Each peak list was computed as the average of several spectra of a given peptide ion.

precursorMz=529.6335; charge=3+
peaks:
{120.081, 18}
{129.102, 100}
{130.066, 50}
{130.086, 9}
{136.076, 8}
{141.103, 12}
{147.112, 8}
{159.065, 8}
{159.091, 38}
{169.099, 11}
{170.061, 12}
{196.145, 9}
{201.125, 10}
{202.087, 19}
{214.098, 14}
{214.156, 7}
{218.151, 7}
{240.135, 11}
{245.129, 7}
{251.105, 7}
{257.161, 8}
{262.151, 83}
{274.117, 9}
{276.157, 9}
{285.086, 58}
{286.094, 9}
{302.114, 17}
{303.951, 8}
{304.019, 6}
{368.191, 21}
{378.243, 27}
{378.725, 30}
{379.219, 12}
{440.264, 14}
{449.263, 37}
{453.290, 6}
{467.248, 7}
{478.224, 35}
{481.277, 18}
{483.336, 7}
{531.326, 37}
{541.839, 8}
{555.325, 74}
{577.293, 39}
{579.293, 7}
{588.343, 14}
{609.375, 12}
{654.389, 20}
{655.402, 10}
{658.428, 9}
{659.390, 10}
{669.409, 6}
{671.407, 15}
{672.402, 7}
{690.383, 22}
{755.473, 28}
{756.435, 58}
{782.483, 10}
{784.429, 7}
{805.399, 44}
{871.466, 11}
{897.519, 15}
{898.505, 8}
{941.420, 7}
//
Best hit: IGRLDVKDIVTDSR 99%
Elemental formula: C67H119N21O23
Calculated monoisotopic mass: 1585.8788 Da
Intensity explained: 33%
Bonds covered: 7 of 13
Source protein: Modulator of FtsH protease HflC (hflC, P0ABC3)
Protein positions: 131-144
Species: Escherichia coli
Order not fixed by the main ion series: I1-D5, T11-D12, S13-R14
Annotation:
245.129,y2-NH3
262.151,y2
440.264,b8-H2O²⁺
449.263,b8²⁺
467.248,y8²⁺
478.224,y4
555.325,b5
577.293,y5
654.389,b6
655.402,b6 iso1
690.383,y6
782.483,b7
805.399,y7
897.519,b8

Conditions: Derived from Escherichia coli. Fragmentation = HCD.